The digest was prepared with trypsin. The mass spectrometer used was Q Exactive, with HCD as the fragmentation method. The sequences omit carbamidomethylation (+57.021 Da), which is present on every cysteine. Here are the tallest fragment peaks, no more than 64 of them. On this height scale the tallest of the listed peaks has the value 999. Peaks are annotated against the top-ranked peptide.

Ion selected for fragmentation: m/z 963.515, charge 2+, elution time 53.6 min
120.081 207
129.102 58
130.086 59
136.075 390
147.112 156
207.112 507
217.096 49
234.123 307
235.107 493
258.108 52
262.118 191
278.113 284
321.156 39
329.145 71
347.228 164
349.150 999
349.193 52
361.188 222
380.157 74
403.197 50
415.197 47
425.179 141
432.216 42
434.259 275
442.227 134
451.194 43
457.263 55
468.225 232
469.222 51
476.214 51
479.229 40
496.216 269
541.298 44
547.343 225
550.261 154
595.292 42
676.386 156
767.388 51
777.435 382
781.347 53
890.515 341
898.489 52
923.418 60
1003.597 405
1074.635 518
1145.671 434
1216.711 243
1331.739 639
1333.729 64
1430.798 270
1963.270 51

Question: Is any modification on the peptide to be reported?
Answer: No, there is none to report.

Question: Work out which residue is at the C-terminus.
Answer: K, lysine.

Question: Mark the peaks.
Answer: y1+ +K at 147.112, y3+ +TV at 347.228, y4+ +S at 434.259, y5+ +L at 547.343, y6+ +E at 676.386, y7+ +T at 777.435, y8+ +L at 890.515, y9+ +L at 1003.597, y10+ +A at 1074.635, y11+ +A at 1145.671, y12+ +A at 1216.711, y13+ +D at 1331.739, y14+ +V at 1430.798, b2+ +AY at 235.107, b3+ +N at 349.150, b4+ +F at 496.216, b5+ +V at 595.292, b7+ +DA at 781.347, b9+ +AA at 923.418, y1-H2O+ at 129.102, y1-NH3+ at 130.086, b2-H2O+ at 217.096, a2+ at 207.112, a3+ at 321.156, a4+ at 468.225, internal NF-CO at 234.123, internal DAA at 258.108, internal NF at 262.118, internal YN at 278.113, internal DAAA at 329.145, internal NFV at 361.188, internal YNF at 425.179, internal LLTE at 457.263, internal NFVD at 476.214, immonium F at 120.081, immonium Y at 136.075

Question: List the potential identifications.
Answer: AYNFVDAAALLTELSTVK
Probability correct: 0.99

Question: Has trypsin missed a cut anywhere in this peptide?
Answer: None present.

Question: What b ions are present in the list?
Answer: b2, b3, b4, b5, b7 and b9.

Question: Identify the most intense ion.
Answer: The m/z 349.150 peak is b3+, meaning the first 3 residues (AYN), charge 1+.